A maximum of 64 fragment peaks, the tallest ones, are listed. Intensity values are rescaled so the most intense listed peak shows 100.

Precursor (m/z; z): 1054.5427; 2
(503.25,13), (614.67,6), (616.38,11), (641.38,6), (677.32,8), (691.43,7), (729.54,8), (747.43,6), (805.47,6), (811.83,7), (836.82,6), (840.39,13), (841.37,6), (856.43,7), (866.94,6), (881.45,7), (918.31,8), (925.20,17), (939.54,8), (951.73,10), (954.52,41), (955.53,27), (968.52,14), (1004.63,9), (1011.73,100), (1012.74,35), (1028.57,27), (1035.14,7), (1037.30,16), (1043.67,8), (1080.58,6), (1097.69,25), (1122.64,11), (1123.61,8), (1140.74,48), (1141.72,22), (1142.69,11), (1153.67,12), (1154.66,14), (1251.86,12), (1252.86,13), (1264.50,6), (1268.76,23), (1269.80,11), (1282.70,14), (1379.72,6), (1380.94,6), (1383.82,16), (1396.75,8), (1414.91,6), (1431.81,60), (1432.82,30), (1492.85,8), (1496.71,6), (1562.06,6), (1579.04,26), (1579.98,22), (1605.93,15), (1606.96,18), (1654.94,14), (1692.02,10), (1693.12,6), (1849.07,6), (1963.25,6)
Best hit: VGMELFYQEGPQLINEIK, 0.99
Modifications: none; Elemental formula: C96H150N22O29S; Mass error: +2.3 ppm; Cleavages seen: 11 of 17; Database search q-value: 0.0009; Species: Staphylococcus aureus; Precursor neutral mass: 2107.071 Da
Explained peaks: 1011.73 [y9], 1431.81 [y12], 1140.74 [y10], 954.52 [y8], 1012.74 [y9 13C], 1432.82 [y12 13C], 955.53 [y8 13C], 1579.04 [y13], 1097.69 [b9], 1268.76 [y11], 1141.72 [y10 13C], 1579.98 [y13 13C], 1606.96 [b14 13C], 1605.93 [b14], 1154.66 [b10], 968.52 [b8], 503.25 [y4], 840.39 [b7], 1251.86 [b11 or y11-NH3], 616.38 [y5], 1122.64 [y10-H2O], 1269.80 [y11 13C], 1692.02 [y14], 1123.61 [y10-H2O 13C], 677.32 [b6], 729.54 [y6], 1492.85 [b13], 1562.06 [y13-NH3], 1080.58 [b9-NH3], 1379.72 [b12], 1414.91 [y12-NH3], 1693.12 [y14 13C], 1849.07 [b16], 841.37 [b7 13C]

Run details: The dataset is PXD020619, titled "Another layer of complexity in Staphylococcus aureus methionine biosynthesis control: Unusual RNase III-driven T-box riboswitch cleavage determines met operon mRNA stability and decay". The sample analysed here came from Staphylococcus aureus subsp. aureus str. Newman. The sample: strain: Newman; material: cells; medium: chemically defined medium without methionine; treatment: methionine addition after methionine deprivation; dose: 10 mM methionine. Peptides were produced with trypsin as the protease. Fragments were measured at unit resolution, so match them within 0.5 m/z.